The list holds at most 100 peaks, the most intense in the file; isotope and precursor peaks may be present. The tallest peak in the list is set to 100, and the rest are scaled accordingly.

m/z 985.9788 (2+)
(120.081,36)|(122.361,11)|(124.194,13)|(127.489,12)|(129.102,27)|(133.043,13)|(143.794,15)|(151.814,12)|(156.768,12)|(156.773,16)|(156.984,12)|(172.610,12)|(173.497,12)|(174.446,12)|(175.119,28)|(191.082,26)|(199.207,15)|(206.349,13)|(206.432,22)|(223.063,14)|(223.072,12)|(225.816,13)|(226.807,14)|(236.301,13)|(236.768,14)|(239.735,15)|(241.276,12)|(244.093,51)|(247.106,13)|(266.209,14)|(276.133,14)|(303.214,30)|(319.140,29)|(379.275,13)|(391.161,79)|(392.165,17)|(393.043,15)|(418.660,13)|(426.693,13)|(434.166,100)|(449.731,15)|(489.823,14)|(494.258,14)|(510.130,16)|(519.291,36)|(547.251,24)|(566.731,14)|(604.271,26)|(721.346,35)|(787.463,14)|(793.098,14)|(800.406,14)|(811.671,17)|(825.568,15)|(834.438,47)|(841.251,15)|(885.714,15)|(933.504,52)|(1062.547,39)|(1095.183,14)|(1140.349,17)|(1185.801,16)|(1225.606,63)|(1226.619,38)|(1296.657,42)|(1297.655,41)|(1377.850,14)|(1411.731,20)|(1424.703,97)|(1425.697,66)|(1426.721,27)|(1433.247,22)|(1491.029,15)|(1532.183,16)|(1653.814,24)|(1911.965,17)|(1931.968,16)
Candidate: [Carbamyl]-FQDLGAAYEVLSDSEKR [very strong, 99%]
Calculated mass: 1969.9381 Da
Precursor mass error: +2.5 ppm
Cleavages seen: 14 of 16
Taxon: Homo sapiens
Peak assignments: 120.081 is imm(F), 175.119 is y1, 191.082 is b1, 244.093 is internal QD, 303.214 is y2, 319.140 is b2, 434.166 is b3, 519.291 is y4, 547.251 is b4, 604.271 is b5, 721.346 is y6, 834.438 is y7, 933.504 is y8, 1062.547 is y9, 1225.606 is y10, 1226.619 is y10 isotope, 1296.657 is y11, 1297.655 is y11 isotope, 1424.703 is y13, 1425.697 is y13 isotope

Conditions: In terms of species, the sample is from Homo sapiens. Recorded for this sample: clinical group: histologically normal; time: fetal; material: ovary; extract: basic reversed-phase peptide fractionation; method: basic reversed-phase fractionation, LTQ Orbitrap Elite; fraction: 23. The protein sample was treated with trypsin for digestion. Fragmented using HCD.